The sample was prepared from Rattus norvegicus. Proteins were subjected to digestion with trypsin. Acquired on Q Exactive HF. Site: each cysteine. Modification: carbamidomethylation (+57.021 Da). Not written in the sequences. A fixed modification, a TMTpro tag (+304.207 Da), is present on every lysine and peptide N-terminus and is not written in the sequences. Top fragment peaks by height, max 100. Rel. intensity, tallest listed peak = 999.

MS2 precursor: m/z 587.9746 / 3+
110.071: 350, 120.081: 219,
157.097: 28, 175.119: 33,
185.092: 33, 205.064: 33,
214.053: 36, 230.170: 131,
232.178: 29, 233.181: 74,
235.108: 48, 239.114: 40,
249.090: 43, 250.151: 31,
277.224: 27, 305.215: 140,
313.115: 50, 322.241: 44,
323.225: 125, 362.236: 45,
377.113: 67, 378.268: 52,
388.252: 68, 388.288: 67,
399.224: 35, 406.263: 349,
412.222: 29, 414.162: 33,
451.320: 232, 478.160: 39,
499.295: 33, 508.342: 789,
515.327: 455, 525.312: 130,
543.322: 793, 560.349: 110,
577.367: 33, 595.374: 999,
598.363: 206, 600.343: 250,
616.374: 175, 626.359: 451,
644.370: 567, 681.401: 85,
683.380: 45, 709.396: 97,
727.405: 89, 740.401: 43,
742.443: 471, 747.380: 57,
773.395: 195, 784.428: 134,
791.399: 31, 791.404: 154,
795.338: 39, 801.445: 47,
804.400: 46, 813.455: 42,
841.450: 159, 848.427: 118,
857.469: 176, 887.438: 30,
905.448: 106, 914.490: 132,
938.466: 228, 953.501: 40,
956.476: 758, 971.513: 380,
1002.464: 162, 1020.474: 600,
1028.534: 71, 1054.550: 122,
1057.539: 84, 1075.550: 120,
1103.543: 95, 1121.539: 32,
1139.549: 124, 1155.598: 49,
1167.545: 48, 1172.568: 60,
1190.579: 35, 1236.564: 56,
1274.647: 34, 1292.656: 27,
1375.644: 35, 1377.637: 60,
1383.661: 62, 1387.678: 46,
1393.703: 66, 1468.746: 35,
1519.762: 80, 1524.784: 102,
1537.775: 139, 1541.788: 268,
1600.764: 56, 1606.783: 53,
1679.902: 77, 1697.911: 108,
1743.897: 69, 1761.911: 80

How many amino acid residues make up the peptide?
Length: 11 residues.

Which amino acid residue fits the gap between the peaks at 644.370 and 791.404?
Gap of 147.034 observed, consistent with residue mass 147.035 for methionine (M) with oxidation.

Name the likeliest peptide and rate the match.
THTM(ox)GGDFSGK
Match probability: 99%

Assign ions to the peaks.
110.07 immonium H; 120.08 immonium F; 205.06 internal M(ox)G; 235.11 internal FS; 239.11 internal HT; 249.09 internal TM(ox); 305.22 intact tag; 377.11 internal M(ox)GGD; 378.27 a1; 406.26 b1; 451.32 y1; 508.34 y2; 515.33 a2; 525.31 b2-H2O; 543.32 b2; 577.37 y3-H2O; 595.37 y3; 616.37 a3; 626.36 b3-H2O; 644.37 b3; 727.41 b4-CH4SO; 742.44 y4; 773.40 b4-H2O; 784.43 b5-CH4SO; 791.40 b4; 841.45 b6-CH4SO; 848.43 b5; 857.47 y5; 887.44 b6-H2O; 905.45 b6; 914.49 y6; 953.50 y7-H2O; 956.48 b7-CH4SO; 971.51 y7; 1002.46 b7-H2O; 1020.47 b7; 1054.55 y8-CH4SO; 1103.54 b8-CH4SO; 1139.55 a8; 1155.60 y9-CH4SO; 1167.55 b8; 1190.58 b9-CH4SO; 1236.56 b9-H2O; 1292.66 y10-CH4SO; 1761.91 precursor

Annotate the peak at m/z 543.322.
m/z 543.322 = b2; the first 2 residues (TH), charge 1+.